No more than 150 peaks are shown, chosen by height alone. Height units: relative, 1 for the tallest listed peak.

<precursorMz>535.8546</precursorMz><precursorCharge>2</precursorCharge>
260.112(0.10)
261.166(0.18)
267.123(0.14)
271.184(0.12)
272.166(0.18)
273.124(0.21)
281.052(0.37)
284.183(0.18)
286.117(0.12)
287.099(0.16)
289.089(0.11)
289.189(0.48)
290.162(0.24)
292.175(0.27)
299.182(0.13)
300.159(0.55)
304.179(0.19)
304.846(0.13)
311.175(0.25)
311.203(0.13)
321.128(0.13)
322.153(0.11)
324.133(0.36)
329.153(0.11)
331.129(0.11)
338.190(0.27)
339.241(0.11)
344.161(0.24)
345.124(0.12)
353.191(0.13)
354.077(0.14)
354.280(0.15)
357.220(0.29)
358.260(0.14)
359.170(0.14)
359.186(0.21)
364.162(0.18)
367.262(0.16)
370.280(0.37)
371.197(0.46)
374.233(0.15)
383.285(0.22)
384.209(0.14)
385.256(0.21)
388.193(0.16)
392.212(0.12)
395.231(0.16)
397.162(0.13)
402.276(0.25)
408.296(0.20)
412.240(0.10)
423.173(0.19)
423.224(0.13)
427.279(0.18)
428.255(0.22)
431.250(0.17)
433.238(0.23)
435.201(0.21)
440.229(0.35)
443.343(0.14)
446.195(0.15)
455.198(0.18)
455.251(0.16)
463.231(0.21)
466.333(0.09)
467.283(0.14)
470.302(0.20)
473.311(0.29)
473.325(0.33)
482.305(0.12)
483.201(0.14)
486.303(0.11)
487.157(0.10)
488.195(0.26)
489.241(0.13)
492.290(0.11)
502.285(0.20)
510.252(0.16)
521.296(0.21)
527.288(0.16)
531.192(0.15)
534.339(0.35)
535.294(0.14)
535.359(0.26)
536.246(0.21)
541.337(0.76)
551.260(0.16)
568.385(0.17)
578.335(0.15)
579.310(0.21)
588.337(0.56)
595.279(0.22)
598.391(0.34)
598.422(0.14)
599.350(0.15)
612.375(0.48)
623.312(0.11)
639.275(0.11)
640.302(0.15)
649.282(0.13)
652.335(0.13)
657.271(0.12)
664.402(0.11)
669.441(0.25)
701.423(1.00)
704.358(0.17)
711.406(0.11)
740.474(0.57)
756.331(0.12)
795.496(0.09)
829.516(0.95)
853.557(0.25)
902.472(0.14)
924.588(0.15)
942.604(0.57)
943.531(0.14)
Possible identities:
1. KLKLDAIAAK	secure, 99%
Mods: none
Calculated monoisotopic mass: 1069.6859 Da
Error: +8.1 ppm
Backbone bonds with an ion: 9 of 9
Protein: Eukaryotic translation initiation factor 3 subunit A (LOC123442514, A0A8I6XA89)
Precursor neutral mass: 1069.695 Da
Ions assigned:
289.189: y3
402.276: y4
473.311: y5
588.337: y6
701.423: y7
829.516: y8
942.604: y9
370.280: b3
598.391: b5
669.441: b6
853.557: b8
427.279: b8++
924.588: b9
272.166: y3-NH3
466.333: b4-NH3
300.159: int LDA
371.197: int DAIA
428.255: int KLDA
470.302: int LKLD

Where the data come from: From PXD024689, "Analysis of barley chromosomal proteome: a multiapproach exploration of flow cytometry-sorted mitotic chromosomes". Sample origin: Hordeum vulgare. Recorded for this sample: strain: Morex. Cleaved with trypsin. Recorded on maXis.